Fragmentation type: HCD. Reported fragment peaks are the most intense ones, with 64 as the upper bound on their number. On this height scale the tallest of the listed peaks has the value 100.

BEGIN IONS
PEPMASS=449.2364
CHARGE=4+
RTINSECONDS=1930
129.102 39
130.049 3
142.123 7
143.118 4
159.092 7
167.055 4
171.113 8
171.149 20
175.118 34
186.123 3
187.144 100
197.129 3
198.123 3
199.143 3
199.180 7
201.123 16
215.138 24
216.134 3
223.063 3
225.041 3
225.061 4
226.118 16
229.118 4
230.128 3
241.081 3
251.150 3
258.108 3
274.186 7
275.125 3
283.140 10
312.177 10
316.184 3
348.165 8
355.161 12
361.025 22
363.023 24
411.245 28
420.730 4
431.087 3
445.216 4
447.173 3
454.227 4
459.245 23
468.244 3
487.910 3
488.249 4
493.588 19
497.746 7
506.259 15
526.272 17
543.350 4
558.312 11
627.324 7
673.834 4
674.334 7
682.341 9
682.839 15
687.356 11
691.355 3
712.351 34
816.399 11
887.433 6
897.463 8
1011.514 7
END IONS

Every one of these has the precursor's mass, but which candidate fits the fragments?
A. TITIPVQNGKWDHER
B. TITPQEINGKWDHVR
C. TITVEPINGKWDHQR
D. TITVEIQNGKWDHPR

B, TITPQEINGKWDHVR.

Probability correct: 0.99
Fragment matches: 159.09 imm W, 175.12 y1, 186.12 int. GK, 187.14 a2, 197.13 b2-H2O, 198.12 int. PQ-CO, 215.14 b2, 226.12 int. PQ, 258.11 int. QE, 274.19 y2, 316.18 b3, 348.17 y5-NH3++, 355.16 int. PQE, 411.25 y3, 420.73 y6++, 468.24 int. PQEI, 493.59 y12+++, 497.75 y8-NH3++, 506.26 y8++, 526.27 y4, 627.32 y10++, 682.34 y11-H2O++, 682.84 y11-NH3++, 691.36 y11++, 712.35 y5, 897.46 b8, 1011.51 y8